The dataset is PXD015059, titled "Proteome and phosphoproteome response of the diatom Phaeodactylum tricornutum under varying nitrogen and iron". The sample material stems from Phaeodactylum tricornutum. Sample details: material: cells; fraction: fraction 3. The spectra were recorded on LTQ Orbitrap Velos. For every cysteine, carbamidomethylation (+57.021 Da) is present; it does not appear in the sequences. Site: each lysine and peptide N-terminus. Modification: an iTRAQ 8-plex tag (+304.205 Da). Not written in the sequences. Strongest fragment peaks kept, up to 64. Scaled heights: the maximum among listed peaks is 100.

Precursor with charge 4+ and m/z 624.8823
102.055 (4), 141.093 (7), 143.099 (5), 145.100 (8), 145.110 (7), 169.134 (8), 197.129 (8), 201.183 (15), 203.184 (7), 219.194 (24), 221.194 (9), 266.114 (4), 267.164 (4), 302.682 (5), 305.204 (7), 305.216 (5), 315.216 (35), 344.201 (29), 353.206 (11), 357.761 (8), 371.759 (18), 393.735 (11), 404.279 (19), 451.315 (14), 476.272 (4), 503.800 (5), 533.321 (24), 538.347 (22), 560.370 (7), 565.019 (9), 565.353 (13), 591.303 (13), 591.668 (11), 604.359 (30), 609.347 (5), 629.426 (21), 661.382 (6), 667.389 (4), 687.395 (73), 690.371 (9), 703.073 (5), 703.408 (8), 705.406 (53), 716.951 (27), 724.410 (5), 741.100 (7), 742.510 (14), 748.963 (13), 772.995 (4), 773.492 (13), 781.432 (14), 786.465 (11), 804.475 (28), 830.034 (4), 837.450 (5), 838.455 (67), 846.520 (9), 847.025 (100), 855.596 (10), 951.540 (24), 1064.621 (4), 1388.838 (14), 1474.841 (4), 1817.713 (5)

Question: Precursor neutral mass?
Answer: 2495.500 Da, from (m/z − 1.00728) × 4.

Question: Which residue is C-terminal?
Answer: Lysine, symbol K.

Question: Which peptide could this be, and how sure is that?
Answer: VEATVPVKILGGGESK
ID confidence: 0.99
Could also be: n/a

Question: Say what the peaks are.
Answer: y1 = 451.32; y2 = 538.35; y3 = 667.39; y4 = 724.41; y5 = 781.43; y6 = 838.46; y7 = 951.54; y7++ = 476.27; y8 = 1064.62; y9++ = 748.96; y11++ = 847.03; y11+++ = 565.02; b1 = 404.28; b2 = 533.32; b3 = 604.36; b4 = 705.41; b5 = 804.48; b8++ = 716.95; b9++ = 773.49; b10++ = 830.03; b4-H2O = 687.40; b5-H2O = 786.47; int(VP-CO) = 169.13; int(VP) = 197.13; int(PVK) = 629.43; int(PVKI) = 742.51; int(PVKIL) = 855.60; Imm-E = 102.06; cleaved tag = 305.22; y11+++ isotope = 565.35

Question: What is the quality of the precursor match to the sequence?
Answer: Referenced to the computed m/z of 624.8846, the error is -3.6 ppm.

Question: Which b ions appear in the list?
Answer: b1, b2, b3, b4, b5, b8, b9 and b10.

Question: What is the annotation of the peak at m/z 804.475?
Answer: You are looking at b5 at m/z 804.475, which corresponds to the first 5 residues (VEATV), charge 1+.

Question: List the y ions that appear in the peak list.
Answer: y1, y2, y3, y4, y5, y6, y7, y8, y9 and y11.